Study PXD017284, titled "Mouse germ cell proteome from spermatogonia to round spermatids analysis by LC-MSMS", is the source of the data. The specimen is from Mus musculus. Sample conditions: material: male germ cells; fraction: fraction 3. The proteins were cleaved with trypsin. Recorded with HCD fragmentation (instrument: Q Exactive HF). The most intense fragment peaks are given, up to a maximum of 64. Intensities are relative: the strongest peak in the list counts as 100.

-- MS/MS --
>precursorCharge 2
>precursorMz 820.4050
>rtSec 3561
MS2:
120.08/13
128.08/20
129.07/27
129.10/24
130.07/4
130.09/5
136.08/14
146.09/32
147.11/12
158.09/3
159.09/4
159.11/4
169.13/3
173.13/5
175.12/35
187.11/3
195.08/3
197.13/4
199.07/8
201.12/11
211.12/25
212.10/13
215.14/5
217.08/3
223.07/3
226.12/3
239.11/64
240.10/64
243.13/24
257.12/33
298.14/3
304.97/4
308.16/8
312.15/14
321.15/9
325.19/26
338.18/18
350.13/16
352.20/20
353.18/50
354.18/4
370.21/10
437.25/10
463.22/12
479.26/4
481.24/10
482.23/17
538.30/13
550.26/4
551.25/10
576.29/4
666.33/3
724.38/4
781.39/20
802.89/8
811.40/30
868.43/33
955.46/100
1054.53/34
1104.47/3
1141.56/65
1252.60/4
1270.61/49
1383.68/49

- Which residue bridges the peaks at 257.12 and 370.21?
  The two peaks differ by 113.09; this matches leucine or isoleucine (L/I), residue mass 113.08.

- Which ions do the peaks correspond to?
  y1 (175.12), y2 (338.18), y3 (437.25), y4 (538.30), y5 (724.38), y6 (781.39), y7 (868.43), y8 (955.46), y9 (1054.53), y10 (1141.56), y11 (1270.61), y12 (1383.68), b2 (257.12), b3 (370.21), y1-NH3 (158.09), y2-NH3 (321.15), y11-H2O (1252.60), b2-H2O (239.11), b2-NH3 (240.10), b3-H2O (352.20), b3-NH3 (353.18), b4-H2O (481.24), b4-NH3 (482.23), precursor-H2O^2 (811.40), int SV-CO (159.11), int TV-CO (173.13), int SV (187.11), int ES-H2O (199.07), int TV (201.12), int LE-CO (215.14), int ES (217.08), int LE (243.13), Y immonium (136.08), W immonium (159.09)

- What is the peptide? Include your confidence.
  QQLESVSSGWTVYR (confidence 0.99)

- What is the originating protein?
  Integrator complex subunit 7 (Ints7, Q7TQK1), residues 515 to 528.

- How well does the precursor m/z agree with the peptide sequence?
  A theoretical m/z of 820.4074 puts the error at -2.9 ppm.